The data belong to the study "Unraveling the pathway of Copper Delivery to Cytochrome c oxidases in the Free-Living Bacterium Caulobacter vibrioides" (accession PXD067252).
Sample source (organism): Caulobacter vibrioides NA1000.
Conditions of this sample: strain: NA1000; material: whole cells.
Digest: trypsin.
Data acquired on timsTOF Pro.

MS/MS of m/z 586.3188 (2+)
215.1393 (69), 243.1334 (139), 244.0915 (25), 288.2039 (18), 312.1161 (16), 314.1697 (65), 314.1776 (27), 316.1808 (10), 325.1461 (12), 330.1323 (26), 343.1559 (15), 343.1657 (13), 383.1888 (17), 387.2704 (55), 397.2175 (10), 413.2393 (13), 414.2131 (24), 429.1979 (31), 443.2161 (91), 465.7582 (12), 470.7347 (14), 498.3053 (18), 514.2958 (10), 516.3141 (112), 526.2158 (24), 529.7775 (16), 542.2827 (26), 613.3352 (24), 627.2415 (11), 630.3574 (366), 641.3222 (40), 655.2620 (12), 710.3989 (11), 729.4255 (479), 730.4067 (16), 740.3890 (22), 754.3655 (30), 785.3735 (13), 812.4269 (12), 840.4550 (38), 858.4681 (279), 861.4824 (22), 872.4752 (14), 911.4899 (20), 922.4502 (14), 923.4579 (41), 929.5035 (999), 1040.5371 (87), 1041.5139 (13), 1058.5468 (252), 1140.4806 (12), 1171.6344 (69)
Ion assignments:
288.2039  y2
387.2704  y3
516.3141  y4
630.3574  y5
729.4255  y6
858.4681  y7
929.5035  y8
1058.5468  y9
529.7775  y9++
243.1334  b2
314.1697  b3
443.2161  b4
542.2827  b5
785.3735  b7
498.3053  y4-H2O
613.3352  y5-NH3
840.4550  y7-H2O
911.4899  y8-H2O
1040.5371  y9-H2O
1041.5139  y9-NH3
215.1393  a2
1171.6344  precursor
244.0915  internal NE
330.1323  internal EAE
429.1979  internal EAEV
Candidate: IEAEVNEVIR
Match probability: 99%
Modifications: none | Share of listed intensity explained: 88% | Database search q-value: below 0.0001 | Source protein: Alanine--tRNA ligase (alaS, Q9A5C1) | Organism: Caulobacter vibrioides | Neutral mass: 1170.623 Da